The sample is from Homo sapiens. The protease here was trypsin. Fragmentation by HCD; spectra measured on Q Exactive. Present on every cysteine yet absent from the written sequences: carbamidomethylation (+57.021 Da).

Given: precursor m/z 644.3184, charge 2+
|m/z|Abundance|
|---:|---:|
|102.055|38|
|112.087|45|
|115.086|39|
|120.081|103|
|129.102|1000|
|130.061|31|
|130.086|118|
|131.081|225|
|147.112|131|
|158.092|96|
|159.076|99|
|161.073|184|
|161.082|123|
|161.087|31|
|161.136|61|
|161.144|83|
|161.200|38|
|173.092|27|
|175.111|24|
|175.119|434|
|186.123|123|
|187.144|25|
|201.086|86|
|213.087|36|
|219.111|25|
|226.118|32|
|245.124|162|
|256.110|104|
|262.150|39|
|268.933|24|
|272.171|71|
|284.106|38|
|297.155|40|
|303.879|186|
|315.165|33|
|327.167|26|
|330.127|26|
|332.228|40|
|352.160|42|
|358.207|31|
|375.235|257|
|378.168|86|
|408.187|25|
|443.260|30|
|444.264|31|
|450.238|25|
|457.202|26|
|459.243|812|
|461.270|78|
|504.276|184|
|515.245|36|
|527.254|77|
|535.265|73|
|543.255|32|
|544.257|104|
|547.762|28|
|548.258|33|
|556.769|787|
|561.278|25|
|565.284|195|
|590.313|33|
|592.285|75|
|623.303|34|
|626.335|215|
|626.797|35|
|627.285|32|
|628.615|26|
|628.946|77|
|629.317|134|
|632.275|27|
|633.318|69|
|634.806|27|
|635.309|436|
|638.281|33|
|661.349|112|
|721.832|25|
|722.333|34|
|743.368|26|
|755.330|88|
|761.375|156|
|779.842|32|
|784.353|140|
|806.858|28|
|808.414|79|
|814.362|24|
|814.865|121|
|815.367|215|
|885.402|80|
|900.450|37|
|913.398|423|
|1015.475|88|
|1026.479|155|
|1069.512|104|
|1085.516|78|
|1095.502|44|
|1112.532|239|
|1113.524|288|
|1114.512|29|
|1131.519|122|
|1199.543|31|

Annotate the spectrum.
175.119	y1
262.150	y2
375.235	y3
504.276	y4
633.318	y5
761.375	y6
459.243	y7^2+
565.284	y9^2+
159.076	b2
527.254	b5
784.353	b7
913.398	b8
457.202	b8^2+
1026.479	b9
1113.524	b10
158.092	y1-17
245.124	y2-17
358.207	y3-17
743.368	y6-18
900.450	y7-17
450.238	y7-18^2+
1015.475	y8-17
1112.532	y9-17
556.769	y9-17^2+
592.285	y10-17^2+
638.281	b6-17
1095.502	b10-18
548.258	b10-18^2+
131.081	a2
885.402	a8
1085.516	a10
635.309	precursor-18^2+
213.087	int. PD
755.330	int. PDRQEE
102.055	Imm-E
112.087	Imm-R-17

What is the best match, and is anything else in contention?
SAPDRQEEISR (confidence 0.99)

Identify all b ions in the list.
b2, b5, b7, b8, b9 and b10.

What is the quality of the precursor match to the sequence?
The error is +0.6 ppm, given a calculated m/z of 644.3180.

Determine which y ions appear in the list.
y1, y2, y3, y4, y5, y6, y7 and y9.